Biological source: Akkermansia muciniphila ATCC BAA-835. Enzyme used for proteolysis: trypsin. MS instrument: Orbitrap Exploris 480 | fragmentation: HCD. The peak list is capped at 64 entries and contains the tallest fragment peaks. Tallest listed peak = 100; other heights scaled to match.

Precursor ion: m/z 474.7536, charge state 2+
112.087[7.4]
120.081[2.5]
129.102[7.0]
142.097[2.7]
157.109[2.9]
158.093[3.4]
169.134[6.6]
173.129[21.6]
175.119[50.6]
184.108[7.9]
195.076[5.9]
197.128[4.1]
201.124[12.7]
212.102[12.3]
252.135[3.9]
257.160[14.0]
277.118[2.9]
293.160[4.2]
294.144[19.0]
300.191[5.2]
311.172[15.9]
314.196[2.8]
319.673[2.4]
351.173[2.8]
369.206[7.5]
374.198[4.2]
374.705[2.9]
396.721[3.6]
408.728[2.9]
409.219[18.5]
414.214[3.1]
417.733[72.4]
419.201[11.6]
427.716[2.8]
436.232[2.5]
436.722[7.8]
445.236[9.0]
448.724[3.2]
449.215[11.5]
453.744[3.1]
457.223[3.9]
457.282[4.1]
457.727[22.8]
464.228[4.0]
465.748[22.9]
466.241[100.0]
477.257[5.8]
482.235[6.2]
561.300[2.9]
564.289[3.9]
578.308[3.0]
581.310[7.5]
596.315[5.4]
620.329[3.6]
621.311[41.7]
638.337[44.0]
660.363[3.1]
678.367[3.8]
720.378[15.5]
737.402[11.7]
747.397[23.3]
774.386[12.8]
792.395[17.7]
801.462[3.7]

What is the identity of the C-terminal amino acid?
Arginine (R)

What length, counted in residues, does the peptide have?
It has 8 residues.

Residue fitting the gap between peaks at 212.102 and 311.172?
That is a gap of 99.070, so it matches valine (V) (residue mass 99.068).

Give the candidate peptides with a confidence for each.
NPVGSYRR
Certainty: 98%
Competing matches: nothing close

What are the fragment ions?
mz,ion
112.087,imm R-NH3
157.109,y1-H2O
158.093,y1-NH3
169.134,int. PV-CO
175.119,y1
184.108,a2
195.076,b2-NH3
197.128,int. PV
212.102,b2
293.160,b3-H2O
294.144,b3-NH3
311.172,b3
314.196,y2-NH3
319.673,y5 2+
369.206,y6 2+
408.728,y7-H2O 2+
409.219,y7-NH3 2+
417.733,y7 2+
464.228,int. GSYR
465.748,p-H2O 2+
466.241,p-NH3 2+
477.257,y3-NH3
564.289,y4-NH3
581.310,y4
620.329,y5-H2O
621.311,y5-NH3
638.337,y5
720.378,y6-NH3
737.402,y6
774.386,b7

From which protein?
beta-galactosidase (Amuc_0824, B2UQC2), residues 158 to 165.

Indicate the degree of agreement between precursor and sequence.
Computed m/z 474.7541, giving -1.1 ppm error.

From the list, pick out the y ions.
y1, y4, y5, y6 and y7.

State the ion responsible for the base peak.
Ion: p-NH3 2+. m/z: 466.241. Corresponds to the whole peptide after loss of ammonia.